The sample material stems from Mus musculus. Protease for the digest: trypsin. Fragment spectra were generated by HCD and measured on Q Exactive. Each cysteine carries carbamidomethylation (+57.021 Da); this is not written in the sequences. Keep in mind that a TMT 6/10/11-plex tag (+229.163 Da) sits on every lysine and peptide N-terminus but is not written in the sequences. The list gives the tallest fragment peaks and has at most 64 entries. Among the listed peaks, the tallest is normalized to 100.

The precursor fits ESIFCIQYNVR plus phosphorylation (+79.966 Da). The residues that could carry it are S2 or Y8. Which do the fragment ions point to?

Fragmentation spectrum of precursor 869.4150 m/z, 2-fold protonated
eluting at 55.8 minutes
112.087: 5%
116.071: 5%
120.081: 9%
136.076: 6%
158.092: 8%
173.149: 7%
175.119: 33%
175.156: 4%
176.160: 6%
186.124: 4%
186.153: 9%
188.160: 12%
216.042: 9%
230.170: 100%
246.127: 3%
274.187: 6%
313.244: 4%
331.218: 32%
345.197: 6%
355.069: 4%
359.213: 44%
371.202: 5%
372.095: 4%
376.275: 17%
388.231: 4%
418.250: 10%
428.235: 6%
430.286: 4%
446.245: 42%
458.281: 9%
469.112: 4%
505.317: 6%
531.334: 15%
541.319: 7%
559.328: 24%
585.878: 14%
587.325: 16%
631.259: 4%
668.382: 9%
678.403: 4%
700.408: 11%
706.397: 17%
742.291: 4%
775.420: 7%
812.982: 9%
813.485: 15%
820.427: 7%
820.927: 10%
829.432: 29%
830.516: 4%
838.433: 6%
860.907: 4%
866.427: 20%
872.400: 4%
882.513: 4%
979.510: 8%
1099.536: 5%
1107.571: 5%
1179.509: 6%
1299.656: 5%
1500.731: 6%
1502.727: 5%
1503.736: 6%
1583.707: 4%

Placement on Y8 fits b2 at 446.245, b3 at 559.328 and b5 at 866.427; placement on S2 does not. The site is Y8: ESIFCIQY[Phospho]NVR.

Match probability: 0.99
Fragment assignments: 230.170 = whole tag, 359.213 = b1, 446.245 = b2, 175.119 = y1, 331.218 = a1, 559.328 = b3, 866.427 = b5, 706.397 = b4, 531.334 = a3, 418.250 = a2, 820.927 = parent-H3PO4++ isotope, 216.042 = Imm-Y(ph), 120.081 = Imm-F, 979.510 = b6, 158.092 = y1-NH3, 541.319 = b3-H2O, 820.427 = parent-H3PO4++, 274.187 = y2, 1179.509 = y8, 428.235 = b2-H2O, 838.433 = a5, 136.076 = Imm-Y, 112.087 = Imm-R-NH3, 1107.571 = b7, 371.202 = y3-NH3, 872.400 = y6, 678.403 = a4, 742.291 = y5-NH3, 388.231 = y3, 372.095 = internal QY[Phospho], 631.259 = y4, 860.907 = parent-NH3++